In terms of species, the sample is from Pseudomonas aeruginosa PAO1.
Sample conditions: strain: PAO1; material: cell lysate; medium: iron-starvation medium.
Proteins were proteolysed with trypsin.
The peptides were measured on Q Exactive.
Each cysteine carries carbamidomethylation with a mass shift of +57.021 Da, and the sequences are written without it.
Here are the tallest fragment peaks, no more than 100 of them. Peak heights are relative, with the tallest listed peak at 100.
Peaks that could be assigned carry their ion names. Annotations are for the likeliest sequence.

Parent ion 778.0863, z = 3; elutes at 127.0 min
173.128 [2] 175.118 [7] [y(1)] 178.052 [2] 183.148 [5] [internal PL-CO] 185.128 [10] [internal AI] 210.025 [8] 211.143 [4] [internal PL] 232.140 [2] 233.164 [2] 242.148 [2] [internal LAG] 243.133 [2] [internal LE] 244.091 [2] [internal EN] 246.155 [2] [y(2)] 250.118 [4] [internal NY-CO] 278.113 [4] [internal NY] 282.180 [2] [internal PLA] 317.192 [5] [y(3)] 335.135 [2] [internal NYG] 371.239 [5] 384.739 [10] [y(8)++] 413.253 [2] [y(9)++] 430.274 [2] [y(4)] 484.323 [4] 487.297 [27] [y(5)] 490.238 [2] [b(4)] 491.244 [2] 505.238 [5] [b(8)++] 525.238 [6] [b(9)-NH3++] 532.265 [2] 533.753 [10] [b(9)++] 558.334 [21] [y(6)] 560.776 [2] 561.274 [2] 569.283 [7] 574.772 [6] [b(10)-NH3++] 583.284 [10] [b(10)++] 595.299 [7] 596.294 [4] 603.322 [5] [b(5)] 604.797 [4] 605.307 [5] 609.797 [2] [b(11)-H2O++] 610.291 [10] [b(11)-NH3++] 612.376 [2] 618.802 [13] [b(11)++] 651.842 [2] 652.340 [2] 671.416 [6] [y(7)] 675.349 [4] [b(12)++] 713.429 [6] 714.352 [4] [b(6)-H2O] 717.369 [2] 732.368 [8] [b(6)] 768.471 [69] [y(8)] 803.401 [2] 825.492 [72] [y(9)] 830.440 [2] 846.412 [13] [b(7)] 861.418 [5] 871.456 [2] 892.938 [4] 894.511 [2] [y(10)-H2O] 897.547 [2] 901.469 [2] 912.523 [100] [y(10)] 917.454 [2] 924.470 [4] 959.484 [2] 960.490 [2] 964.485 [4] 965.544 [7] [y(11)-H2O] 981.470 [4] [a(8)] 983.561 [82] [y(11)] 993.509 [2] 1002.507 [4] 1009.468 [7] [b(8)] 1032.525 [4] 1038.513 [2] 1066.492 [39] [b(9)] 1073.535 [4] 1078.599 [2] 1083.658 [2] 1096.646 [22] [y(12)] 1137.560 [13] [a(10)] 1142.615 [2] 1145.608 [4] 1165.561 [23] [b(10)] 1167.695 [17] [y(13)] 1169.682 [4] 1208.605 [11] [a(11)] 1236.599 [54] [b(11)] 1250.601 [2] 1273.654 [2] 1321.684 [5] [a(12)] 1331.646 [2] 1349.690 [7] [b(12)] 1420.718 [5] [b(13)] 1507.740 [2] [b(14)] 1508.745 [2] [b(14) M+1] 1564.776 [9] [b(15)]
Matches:
- GREFLENYGVAIASGPLAGLAAR [99%]
Modifications: none | Molecular formula: C104H166N30O31 | Theoretical neutral mass: 2331.2335 Da | Intensity explained: 84% | Cleavages seen: 19 of 22 | From protein: Thiol peroxidase (tpx, P57668) | Measured neutral mass: 2331.237 Da